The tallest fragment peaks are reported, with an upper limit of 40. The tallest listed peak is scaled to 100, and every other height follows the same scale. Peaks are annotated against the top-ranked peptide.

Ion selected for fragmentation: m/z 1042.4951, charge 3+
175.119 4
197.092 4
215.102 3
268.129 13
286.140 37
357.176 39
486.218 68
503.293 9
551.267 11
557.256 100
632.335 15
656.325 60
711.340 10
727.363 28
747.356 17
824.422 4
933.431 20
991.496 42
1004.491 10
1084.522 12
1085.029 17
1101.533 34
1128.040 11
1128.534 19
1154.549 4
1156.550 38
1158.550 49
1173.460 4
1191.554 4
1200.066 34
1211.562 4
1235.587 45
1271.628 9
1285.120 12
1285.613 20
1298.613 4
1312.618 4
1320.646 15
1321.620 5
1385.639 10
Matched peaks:
  175.119 y(1) +R
  503.293 y(4) +SQL
  632.335 y(5) +E
  747.356 y(6) +D
  933.431 y(7) +W
  1004.491 y(8) +A
  1101.533 y(9) +P
  551.267 y(9) 2+
  1158.550 y(10) +G
  1271.628 y(11) +L
  991.496 y(18) 2+
  1084.522 y(20) 2+ +GE
  1128.040 y(21) 2+ +S
  1156.550 y(22) 2+ +G
  1200.066 y(23) 2+ +S
  1235.587 y(24) 2+ +A
  1285.120 y(25) 2+ +V
  1320.646 y(26) 2+ +A
  215.102 b(2) +(ac)-AT
  286.140 b(3) +A
  357.176 b(4) +A
  486.218 b(5) +E
  557.256 b(6) +A
  656.325 b(7) +V
  727.363 b(8) +A
  1191.554 y(23)-NH3 2+
  197.092 b(2)-H2O
  268.129 b(3)-H2O
  1085.029 y(20) 2+ iso1
  1128.534 y(21) 2+ iso1
  1285.613 y(25) 2+ iso1
Match: (ac)-ATAAEAVASGSGEPREEAGALGPAWDESQLR
Assignment confidence: firm, 99%
Other contenders: nothing close
Calculated monoisotopic mass: 3124.4697 Da
Precursor error: -2.0 ppm
Cleavages seen: 20 of 30
Protein: Hypoxia-inducible factor 1-alpha inhibitor (HIF1AN, Q9NWT6)
Residues: 3-33
Taxon: Homo sapiens
Precursor neutral mass: 3124.463 Da
Stretches of unproven order: A1-T2, G12-E13, P14-A20, S28-L30

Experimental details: The analysed material came from Homo sapiens. Fragmentation method: HCD.